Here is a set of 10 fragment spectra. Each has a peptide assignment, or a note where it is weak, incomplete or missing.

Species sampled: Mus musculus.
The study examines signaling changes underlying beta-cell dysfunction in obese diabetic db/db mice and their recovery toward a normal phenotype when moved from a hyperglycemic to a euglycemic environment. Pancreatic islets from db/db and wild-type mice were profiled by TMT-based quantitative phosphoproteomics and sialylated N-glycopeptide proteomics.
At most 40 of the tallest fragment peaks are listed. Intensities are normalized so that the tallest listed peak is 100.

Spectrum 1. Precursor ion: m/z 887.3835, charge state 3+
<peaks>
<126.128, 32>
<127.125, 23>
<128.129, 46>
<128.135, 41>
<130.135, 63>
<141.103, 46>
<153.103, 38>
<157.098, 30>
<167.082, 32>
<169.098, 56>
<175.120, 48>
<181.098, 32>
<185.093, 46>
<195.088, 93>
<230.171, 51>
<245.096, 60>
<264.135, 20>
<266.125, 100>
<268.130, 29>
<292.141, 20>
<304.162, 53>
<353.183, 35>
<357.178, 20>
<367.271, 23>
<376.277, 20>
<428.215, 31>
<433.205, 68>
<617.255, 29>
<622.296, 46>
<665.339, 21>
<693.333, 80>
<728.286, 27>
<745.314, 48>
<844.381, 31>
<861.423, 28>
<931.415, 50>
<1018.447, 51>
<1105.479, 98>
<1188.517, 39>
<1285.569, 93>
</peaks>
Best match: GHAPSTAAPAPSPAPM[Oxidation]SSSVQS[Phospho]DEER
Confidence: high, 98%
Identified fragments: 266.125: b3; 1105.479: y10-H3PO4; 195.088: b2; 693.333: b8; 433.205: y3; 245.096: internal-PM[Oxidation]; 169.098: internal-AP; 304.162: y2; 1018.447: y9-H3PO4; 931.415: y8-H3PO4; 175.120: y1; 745.314: y6-H3PO4; 185.093: internal-PS; 622.296: b7; 141.103: internal-AP-CO; 353.183: internal-PAPS; 167.082: internal-PS-H2O; 428.215: internal-PSTAA; 844.381: y7-H3PO4; 157.098: internal-PS-CO; 617.255: y5-H3PO4; 861.423: b10; 665.339: a8; 357.178: internal-APST

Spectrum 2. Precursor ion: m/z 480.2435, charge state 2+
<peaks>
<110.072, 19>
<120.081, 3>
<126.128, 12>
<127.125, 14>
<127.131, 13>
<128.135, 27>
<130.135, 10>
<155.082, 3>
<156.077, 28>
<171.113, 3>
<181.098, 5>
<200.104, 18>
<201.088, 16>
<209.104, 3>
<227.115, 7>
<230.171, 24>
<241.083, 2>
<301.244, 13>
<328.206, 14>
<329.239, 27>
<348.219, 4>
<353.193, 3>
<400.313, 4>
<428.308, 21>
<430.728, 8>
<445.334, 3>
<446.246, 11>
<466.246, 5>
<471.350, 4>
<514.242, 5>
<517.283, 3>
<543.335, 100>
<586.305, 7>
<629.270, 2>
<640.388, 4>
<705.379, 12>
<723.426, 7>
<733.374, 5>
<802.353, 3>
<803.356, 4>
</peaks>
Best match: no reliable match

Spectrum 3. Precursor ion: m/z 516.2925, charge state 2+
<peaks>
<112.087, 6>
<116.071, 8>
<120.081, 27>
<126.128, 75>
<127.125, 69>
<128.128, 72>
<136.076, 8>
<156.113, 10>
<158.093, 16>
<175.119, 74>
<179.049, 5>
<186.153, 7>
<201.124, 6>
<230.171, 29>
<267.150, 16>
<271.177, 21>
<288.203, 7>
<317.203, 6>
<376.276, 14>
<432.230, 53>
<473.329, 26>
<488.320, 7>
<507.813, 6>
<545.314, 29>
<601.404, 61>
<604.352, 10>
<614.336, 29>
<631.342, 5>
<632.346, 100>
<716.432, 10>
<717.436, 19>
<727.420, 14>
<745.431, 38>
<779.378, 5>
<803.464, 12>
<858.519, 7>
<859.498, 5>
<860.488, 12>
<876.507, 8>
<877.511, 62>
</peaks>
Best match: LN[Deamidated]SDISLIR
Confidence: high, 99%
Identified fragments: 175.119: y1; 601.404: y5; 271.177: y2-NH3; 158.093: y1-NH3; 803.464: y7; 716.432: y6; 288.203: y2; 488.320: y4; 201.124: a2; 112.087: imm R-NH3

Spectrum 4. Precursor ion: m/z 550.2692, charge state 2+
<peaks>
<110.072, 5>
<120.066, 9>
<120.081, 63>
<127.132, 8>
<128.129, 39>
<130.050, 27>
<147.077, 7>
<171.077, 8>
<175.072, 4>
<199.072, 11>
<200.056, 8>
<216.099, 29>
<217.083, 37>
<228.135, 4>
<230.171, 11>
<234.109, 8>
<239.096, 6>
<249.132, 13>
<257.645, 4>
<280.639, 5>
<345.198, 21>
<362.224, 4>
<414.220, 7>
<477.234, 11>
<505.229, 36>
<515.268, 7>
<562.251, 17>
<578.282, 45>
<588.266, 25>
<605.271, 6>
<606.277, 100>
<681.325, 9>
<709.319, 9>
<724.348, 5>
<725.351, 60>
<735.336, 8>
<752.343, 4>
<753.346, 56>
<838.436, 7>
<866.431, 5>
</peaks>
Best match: no confident match

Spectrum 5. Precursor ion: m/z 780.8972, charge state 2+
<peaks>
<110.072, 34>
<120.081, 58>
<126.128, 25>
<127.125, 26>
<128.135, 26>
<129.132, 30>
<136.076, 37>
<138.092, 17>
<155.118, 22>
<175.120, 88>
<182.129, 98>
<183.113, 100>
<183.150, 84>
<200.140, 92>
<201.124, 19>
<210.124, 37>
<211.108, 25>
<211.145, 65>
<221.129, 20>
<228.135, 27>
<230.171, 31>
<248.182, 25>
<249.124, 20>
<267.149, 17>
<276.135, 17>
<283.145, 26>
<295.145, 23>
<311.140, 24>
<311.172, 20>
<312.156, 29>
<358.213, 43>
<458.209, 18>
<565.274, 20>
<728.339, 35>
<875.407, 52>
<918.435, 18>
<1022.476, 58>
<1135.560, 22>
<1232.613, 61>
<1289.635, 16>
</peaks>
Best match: QVTPLFFYFQN[Deamidated]R
Confidence: fairly high, 85%
Close rivals: QVTPLFFYFQ[Deamidated]NR - very low, 15%
Identified fragments (best match): 183.113: internal-VT-H2O; 200.140: a2; 175.120: y1; 183.150: internal-PL-CO; 211.145: internal-PL; 1232.613: y9; 120.081: imm F; 1022.476: y7; 875.407: y6; 358.213: internal-PLF; 136.076: imm Y; 210.124: b2-H2O; 728.339: y5; 312.156: b3-NH3; 228.135: b2; 283.145: internal-FY-CO; 211.108: b2-NH3; 311.140: internal-FY; 295.145: internal-FF; 1135.560: y8; 565.274: y4; 311.172: b3-H2O; 201.124: internal-VT; 458.209: internal-FFY; 276.135: internal-FQ; 267.149: internal-FF-CO

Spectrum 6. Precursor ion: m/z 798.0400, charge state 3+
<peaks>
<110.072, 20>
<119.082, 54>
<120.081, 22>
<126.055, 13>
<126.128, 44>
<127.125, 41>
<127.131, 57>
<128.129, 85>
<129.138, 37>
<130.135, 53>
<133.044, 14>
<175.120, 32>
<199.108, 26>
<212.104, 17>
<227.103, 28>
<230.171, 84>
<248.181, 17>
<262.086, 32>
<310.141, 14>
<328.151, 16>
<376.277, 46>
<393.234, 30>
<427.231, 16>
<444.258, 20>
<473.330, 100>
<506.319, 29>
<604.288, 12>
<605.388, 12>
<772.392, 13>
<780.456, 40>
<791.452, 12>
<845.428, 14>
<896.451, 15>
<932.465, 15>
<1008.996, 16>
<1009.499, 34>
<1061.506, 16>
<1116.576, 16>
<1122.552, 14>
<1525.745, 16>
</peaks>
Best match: unknown

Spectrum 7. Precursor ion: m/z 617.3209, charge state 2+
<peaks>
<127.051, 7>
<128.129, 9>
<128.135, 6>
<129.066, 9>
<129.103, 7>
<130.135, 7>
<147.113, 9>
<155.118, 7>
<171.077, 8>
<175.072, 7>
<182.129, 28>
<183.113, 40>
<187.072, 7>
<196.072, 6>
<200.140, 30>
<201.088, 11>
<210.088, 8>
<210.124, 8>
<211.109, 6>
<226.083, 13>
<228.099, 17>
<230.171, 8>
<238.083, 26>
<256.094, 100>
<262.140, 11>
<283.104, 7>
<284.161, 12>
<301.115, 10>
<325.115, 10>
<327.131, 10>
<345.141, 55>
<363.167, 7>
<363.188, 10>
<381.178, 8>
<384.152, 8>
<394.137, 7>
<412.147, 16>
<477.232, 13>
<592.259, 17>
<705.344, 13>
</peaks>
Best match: QVSTLIN[Deamidated]NTDK
Confidence: fairly high, 95%
Close rivals: QVSTLINN[Deamidated]TDK - very low, 5%
Identified fragments (best match): 200.140: a2; 592.259: y5; 705.344: y6; 477.232: y4; 262.140: y2; 363.188: y3; 147.113: y1; 210.124: b2-H2O; 129.103: y1-H2O; 211.109: b2-NH3

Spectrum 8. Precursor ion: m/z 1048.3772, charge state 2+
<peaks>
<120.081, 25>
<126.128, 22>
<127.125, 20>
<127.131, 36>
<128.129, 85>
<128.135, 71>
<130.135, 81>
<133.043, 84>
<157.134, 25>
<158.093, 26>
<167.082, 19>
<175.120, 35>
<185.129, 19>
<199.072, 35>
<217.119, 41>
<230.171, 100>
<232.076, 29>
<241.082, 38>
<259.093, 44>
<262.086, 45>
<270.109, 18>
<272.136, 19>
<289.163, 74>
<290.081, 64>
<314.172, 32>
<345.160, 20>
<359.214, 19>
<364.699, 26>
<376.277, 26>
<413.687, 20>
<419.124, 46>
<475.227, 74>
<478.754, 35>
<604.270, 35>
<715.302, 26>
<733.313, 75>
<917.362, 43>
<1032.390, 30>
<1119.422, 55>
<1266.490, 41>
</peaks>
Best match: IAC[Carbamidomethyl]EEEFSDS[Phospho]DEEGEGGR
Confidence: high, 98%
Identified fragments: 133.043: imm C(cam); 733.313: y7; 475.227: y5; 289.163: y3; 1119.422: y11-H3PO4; 419.124: internal-C[Carbamidomethyl]EE; 917.362: y9-H3PO4; 1266.490: y12-H3PO4; 175.120: y1; 604.270: y6; 1032.390: y10-H3PO4; 715.302: y7-H2O; 158.093: y1-NH3; 120.081: imm F; 157.134: a2; 345.160: b3; 185.129: b2; 272.136: y3-NH3

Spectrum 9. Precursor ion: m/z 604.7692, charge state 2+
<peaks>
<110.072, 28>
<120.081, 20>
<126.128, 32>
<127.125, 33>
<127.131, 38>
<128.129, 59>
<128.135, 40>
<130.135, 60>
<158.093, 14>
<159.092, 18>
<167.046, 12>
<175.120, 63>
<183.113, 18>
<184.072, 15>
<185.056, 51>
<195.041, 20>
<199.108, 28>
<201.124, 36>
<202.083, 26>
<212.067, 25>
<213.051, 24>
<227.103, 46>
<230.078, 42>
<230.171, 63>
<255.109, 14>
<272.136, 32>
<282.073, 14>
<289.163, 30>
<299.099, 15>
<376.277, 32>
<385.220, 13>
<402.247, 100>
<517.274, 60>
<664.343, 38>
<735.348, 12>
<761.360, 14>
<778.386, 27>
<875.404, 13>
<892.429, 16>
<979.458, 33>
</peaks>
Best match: N[Deamidated]NSNNFDLNR
Confidence: medium, 80%
Close rivals: NN[Deamidated]SNNFDLNR - very low, 15%
Identified fragments (best match): 402.247: y3; 175.120: y1; 517.274: y4; 230.078: b2; 664.343: y5; 979.458: y8; 272.136: y2-NH3; 289.163: y2; 778.386: y6; 202.083: a2; 212.067: b2-H2O; 213.051: b2-NH3; 120.081: imm F; 892.429: y7; 299.099: b3-H2O; 158.093: y1-NH3; 761.360: y6-NH3; 385.220: y3-NH3; 875.404: y7-NH3

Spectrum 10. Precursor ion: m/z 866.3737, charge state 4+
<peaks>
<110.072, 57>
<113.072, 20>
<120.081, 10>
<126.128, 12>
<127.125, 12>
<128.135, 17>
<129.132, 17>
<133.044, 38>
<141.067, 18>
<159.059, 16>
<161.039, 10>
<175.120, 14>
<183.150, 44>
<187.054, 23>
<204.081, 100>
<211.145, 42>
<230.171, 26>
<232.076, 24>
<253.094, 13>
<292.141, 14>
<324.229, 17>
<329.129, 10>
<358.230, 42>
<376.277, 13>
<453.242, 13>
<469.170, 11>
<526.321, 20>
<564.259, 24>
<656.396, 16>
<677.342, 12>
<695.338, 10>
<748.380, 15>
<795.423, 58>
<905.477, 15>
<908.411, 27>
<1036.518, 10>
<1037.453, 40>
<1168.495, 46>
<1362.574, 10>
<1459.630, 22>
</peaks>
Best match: no confident match